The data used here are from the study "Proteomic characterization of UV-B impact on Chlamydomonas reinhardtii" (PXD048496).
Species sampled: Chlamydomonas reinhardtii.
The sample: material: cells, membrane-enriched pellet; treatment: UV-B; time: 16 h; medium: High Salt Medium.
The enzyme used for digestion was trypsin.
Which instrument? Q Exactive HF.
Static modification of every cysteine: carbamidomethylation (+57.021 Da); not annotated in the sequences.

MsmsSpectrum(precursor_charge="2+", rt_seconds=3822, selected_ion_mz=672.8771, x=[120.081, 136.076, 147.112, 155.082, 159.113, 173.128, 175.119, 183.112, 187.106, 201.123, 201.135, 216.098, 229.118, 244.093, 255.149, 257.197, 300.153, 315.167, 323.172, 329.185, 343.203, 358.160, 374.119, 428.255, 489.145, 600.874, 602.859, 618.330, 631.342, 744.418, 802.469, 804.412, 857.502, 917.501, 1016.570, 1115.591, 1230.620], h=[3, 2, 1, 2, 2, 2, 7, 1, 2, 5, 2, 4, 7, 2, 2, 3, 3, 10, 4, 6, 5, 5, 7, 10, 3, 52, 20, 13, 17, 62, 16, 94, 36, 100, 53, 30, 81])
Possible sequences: {"ISQVLWFQAPR": "99%"}
Modifications: none
Precursor error: +3.4 ppm
Backbone bonds with an ion: 7 of 10
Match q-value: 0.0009
Protein match: Uncharacterized protein (CHLRE_04g217800v5, A0A2K3DTE3)
Position in protein: 125-135
Precursor neutral mass: 1343.740 Da
Fragment ions:
immonium F: 120.081
a2: 173.128
y1: 175.119
b2-H2O: 183.112
b2: 201.123
internal-SQ: 216.098
y2-NH3: 255.149
internal-SQV: 315.167
b3: 329.185
y3: 343.203
b4: 428.255
y5: 618.330
y6: 804.412
y7: 917.501
y8: 1016.570